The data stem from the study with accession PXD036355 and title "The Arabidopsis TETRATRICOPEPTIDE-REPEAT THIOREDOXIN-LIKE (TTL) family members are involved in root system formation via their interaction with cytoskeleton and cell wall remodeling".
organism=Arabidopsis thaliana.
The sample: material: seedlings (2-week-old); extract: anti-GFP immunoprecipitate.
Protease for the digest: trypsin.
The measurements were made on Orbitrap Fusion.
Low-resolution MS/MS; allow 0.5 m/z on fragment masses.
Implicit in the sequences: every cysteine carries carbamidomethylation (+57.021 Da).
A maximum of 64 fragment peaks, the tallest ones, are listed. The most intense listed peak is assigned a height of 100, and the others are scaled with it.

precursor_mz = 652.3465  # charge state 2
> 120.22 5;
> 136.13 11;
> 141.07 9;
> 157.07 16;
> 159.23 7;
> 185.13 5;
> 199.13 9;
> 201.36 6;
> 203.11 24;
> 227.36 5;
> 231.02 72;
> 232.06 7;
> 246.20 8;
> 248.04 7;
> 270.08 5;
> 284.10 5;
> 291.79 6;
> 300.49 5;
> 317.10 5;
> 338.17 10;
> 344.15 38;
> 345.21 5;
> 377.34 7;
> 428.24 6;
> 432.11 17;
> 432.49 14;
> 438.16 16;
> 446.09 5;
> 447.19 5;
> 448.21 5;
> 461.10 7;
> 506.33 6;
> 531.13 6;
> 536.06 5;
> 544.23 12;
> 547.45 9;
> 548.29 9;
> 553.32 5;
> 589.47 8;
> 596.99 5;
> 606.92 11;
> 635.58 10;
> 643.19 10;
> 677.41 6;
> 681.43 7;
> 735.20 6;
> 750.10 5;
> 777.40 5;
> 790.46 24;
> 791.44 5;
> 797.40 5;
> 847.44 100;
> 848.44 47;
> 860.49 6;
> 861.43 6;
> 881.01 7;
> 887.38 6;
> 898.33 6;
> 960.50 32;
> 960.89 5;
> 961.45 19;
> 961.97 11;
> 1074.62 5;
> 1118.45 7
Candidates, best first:
- TEIIGGSVDGTVR (99%)
Mods: none
Elemental formula: C54H94N16O21
Calculated monoisotopic mass: 1302.6779 Da
Matched intensity: 52%
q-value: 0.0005
Residues the ladder does not order: T1-E2, G6-V8, G10-R13
Assigned peaks: 432.11: y4 | 547.45: y5 | 790.46: y8 | 847.44: y9 | 960.50: y10 | 231.02: b2 | 344.15: b3 | 157.07: y1-H2O | 553.32: b6-H2O | 203.11: a2 | 643.19: p-H2O++ | 791.44: y8 iso1 | 848.44: y9 iso1